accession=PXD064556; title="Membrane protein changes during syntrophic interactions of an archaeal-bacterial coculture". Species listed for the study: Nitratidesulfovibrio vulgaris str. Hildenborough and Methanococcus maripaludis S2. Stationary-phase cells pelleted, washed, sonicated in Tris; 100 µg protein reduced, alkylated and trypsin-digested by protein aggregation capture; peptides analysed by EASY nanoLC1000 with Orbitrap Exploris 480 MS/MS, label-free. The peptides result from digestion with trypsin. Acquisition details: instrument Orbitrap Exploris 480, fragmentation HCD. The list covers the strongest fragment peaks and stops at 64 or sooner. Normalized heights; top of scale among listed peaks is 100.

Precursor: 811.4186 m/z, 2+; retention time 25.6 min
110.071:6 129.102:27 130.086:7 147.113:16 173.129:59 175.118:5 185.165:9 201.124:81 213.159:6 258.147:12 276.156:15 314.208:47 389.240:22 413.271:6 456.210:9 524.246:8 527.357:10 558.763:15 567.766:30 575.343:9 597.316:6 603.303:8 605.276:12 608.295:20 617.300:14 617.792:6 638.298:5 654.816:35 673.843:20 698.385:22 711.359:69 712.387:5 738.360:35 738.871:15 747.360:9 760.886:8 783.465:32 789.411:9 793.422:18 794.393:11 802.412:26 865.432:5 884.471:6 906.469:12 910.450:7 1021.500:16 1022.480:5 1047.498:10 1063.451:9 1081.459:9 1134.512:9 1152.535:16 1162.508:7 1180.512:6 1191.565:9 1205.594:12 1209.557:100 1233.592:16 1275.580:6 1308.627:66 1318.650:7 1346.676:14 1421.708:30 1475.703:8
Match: TVIVGMDTAHSVLEK with a sodium ion in place of a proton (+21.982 Da); the site is not settled
Chance of being right: 0.90
Lower-ranked matches: none in contention
Fragment assignments: y1 at 147.113, y2 at 276.156, y3 at 389.240, y5 at 575.343, y9 at 1021.500, y10 at 1152.535, y11 at 1209.557, y11^2+ at 605.276, y12 at 1308.627, y12^2+ at 654.816, y13 at 1421.708, y13^2+ at 711.359, y14^2+ at 760.886, b2 at 201.124, b3 at 314.208, b10 at 1047.498, b10^2+ at 524.246, b11^2+ at 567.766, b12 at 1233.592, b12^2+ at 617.300, b13 at 1346.676, b13^2+ at 673.843, y1-H2O at 129.102, y1-NH3 at 130.086, y2-H2O at 258.147, b11-H2O^2+ at 558.763, b12-H2O^2+ at 608.295, a2 at 173.129, a12 at 1205.594, prec-H2O^2+ at 802.412, int(VI-CO) at 185.165, int(VI) at 213.159, Imm-H at 110.071